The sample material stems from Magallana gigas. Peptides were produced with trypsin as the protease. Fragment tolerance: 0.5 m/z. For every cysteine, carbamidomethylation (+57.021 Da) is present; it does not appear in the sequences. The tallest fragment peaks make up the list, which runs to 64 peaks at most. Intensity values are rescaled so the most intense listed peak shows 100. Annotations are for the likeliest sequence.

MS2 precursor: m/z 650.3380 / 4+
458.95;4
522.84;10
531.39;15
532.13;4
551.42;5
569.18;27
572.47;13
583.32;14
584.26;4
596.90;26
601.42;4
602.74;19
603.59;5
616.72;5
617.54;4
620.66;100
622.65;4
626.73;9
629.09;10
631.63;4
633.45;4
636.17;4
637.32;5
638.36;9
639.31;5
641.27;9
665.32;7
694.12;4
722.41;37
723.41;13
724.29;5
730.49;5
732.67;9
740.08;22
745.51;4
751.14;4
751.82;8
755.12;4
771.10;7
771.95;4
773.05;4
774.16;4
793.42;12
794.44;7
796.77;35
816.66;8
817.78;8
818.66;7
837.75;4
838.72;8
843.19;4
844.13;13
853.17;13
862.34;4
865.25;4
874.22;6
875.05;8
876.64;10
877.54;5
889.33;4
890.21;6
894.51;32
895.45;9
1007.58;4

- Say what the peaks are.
  y5	551.42
y6	665.32
y7	722.41
y8	793.42
y9	894.51
y10	1007.58
b9^2+	522.84
b10^2+	572.47
b13^2+	740.08
b14^2+	796.77
b15^2+	853.17
b15^3+	569.18
b17^3+	626.73
b20^3+	732.67
b15-18^2+	844.13
y7 isotope	723.41
y8 isotope	794.44
y9 isotope	895.45

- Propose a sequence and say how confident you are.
  #1 HTHLQSVLQVGYDLITAGNFGAEK: 0.99

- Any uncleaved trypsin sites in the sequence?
  Missed cleavages: none.

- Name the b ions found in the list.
  b9, b10, b13, b14, b15, b17 and b20.

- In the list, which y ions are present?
  y5, y6, y7, y8, y9 and y10.

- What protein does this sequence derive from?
  Spectrin beta chain (CGI_10013845, K1QFR9), residues 686 to 709; the same sequence is also encoded elsewhere (other genes: 1).